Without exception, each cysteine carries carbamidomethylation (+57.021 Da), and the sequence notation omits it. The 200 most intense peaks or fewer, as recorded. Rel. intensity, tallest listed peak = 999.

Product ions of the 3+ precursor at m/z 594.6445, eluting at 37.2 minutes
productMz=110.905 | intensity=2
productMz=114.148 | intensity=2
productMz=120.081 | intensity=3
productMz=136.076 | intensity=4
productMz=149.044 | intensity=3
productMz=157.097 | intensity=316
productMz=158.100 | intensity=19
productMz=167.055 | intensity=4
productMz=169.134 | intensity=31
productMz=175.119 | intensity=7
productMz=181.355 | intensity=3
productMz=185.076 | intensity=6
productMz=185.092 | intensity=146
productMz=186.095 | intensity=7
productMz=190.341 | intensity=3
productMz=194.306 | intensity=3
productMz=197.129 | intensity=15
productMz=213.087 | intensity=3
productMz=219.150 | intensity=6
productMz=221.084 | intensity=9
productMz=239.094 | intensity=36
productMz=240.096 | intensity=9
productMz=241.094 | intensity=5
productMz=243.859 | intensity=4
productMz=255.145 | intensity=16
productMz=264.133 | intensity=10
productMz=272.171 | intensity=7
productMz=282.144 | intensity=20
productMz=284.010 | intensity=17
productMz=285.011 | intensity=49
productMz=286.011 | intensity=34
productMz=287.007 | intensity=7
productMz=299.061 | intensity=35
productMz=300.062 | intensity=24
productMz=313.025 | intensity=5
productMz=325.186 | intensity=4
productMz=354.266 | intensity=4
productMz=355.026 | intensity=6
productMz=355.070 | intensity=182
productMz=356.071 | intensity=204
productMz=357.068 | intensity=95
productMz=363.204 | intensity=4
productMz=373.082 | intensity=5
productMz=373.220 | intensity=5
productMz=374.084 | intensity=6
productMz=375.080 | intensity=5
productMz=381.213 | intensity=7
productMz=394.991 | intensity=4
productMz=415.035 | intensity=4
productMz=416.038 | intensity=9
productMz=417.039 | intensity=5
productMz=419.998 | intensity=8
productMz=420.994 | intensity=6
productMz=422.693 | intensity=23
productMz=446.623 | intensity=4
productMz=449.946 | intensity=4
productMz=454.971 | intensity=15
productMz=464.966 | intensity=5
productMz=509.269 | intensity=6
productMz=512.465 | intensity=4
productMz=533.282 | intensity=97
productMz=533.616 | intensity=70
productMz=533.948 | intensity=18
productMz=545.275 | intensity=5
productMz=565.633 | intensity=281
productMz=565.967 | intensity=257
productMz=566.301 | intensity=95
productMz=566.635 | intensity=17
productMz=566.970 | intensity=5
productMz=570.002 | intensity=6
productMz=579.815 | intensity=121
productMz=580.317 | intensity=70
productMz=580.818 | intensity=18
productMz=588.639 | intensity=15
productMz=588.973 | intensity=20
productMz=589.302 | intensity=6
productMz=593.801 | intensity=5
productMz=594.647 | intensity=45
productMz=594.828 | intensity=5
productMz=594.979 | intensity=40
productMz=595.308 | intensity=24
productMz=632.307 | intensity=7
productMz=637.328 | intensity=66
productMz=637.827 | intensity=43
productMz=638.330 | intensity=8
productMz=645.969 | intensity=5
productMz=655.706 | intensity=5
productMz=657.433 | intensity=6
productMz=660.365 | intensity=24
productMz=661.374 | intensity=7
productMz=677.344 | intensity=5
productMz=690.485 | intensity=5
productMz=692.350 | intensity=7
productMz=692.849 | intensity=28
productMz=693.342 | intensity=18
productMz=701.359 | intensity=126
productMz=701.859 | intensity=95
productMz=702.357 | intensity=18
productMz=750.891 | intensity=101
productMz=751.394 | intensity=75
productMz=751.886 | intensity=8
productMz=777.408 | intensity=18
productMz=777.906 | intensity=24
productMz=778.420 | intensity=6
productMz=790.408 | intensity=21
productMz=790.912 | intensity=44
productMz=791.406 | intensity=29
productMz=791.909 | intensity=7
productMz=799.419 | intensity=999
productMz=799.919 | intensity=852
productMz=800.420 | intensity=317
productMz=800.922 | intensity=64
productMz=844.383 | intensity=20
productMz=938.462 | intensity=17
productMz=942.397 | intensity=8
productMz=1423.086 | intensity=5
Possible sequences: {"SPPVQN(deam)GGLRDSSLTPR": 0.90}
Mods: deamidation on N6; Chemical formula: C74H124N24O27; Calculated monoisotopic mass: 1780.9068 Da; Intensity explained: 81%; Backbone bonds with an ion: 10 of 16; Protein: RELT-like protein 2 (RELL2, Q8NC24); Position in protein: 234-250
Peak labels: 175.119 = y1 +R, 272.171 = y2 +P, 373.220 = y3 +T, 660.365 = y6 +SSL, 579.815 = y11 2+, 637.328 = y12 2+ +N(deam), 701.359 = y13 2+ +Q, 750.891 = y14 2+ +V, 799.419 = y15 2+ +P, 533.282 = y15 3+, 565.633 = y16 3+ +P, 185.092 = b2 +SP, 282.144 = b3 +P, 381.213 = b4 +V, 509.269 = b5 +Q, 255.145 = y2-NH3, 692.350 = y13-H2O 2+, 692.849 = y13-NH3 2+, 790.408 = y15-H2O 2+, 790.912 = y15-NH3 2+, 264.133 = b3-H2O, 363.204 = b4-H2O, 157.097 = a2, 588.639 = precursor-H2O 3+, 588.973 = precursor-NH3 3+, 594.647 = precursor 3+, 169.134 = internal PV-CO, 197.129 = internal PV, 325.186 = internal PVQ, 158.100 = a2 iso1, 186.095 = b2 iso1, 533.616 = y15 3+ iso1, 533.948 = y15 3+ iso2, 565.967 = y16 3+ iso1, 566.301 = y16 3+ iso2, 566.635 = y16 3+ iso3, 580.317 = y11 2+ iso1, 580.818 = y11 2+ iso2, 589.302 = precursor-NH3 3+ iso1, 594.979 = precursor 3+ iso1, 637.827 = y12 2+ iso1, 638.330 = y12 2+ iso2, 661.374 = y6 iso1, 701.859 = y13 2+ iso1, 702.357 = y13 2+ iso2, 751.394 = y14 2+ iso1, 799.919 = y15 2+ iso1, 800.420 = y15 2+ iso2, 800.922 = y15 2+ iso3

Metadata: Organism: Homo sapiens. Acquired with HCD fragmentation.